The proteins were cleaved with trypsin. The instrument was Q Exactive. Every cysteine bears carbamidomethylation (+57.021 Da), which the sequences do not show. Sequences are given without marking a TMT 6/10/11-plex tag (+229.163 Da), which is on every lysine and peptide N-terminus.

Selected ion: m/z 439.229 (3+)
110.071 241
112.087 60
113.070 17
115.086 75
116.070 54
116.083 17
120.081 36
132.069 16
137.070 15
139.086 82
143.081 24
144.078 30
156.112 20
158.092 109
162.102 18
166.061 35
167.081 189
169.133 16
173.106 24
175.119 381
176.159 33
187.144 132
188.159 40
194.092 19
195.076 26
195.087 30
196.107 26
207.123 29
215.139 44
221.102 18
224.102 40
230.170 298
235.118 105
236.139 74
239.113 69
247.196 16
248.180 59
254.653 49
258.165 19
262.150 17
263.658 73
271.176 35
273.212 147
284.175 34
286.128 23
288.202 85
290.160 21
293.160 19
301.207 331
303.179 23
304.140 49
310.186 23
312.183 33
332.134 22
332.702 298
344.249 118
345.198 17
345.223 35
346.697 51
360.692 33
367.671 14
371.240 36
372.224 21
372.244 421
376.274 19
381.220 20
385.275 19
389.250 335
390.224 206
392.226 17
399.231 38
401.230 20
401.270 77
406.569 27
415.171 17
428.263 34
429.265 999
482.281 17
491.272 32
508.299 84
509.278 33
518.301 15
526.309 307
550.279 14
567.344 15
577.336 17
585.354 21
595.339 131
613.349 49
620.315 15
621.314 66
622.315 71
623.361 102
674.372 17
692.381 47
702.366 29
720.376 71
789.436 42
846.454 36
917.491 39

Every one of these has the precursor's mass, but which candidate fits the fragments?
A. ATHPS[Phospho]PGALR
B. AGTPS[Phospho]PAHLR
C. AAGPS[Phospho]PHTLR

C
Count the b and y ions that match: 3 for A, 3 for B and 9 for C.

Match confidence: confident
Fragment matches: {"imm(H)": 110.071, "imm(R-NH3)": 112.087, "y1-NH3": 158.092, "y1": 175.119, "int TL-CO": 187.144, "int PH-CO": 207.123, "int TL": 215.139, "int HT-H2O": 221.102, "cleaved tag": 230.170, "int PH": 235.118, "int HT": 239.113, "y4-H2O^2": 254.653, "y4^2": 263.658, "y2-NH3": 271.176, "a1": 273.212, "y2": 288.202, "b1": 301.207, "y5-H2O^2": 303.179, "y5^2": 312.183, "a2": 344.249, "y6-H3PO4^2": 346.697, "y3-H2O": 371.240, "y3-NH3": 372.224, "b2": 372.244, "y3": 389.250, "a3": 401.270, "prec-H3PO4^3": 406.569, "b3": 429.265, "y4-H2O": 508.299, "y4-NH3": 509.278, "b5-H3PO4": 595.339, "y5": 623.361, "y7-H3PO4": 789.436, "y8-H3PO4": 846.454, "y9-H3PO4": 917.491}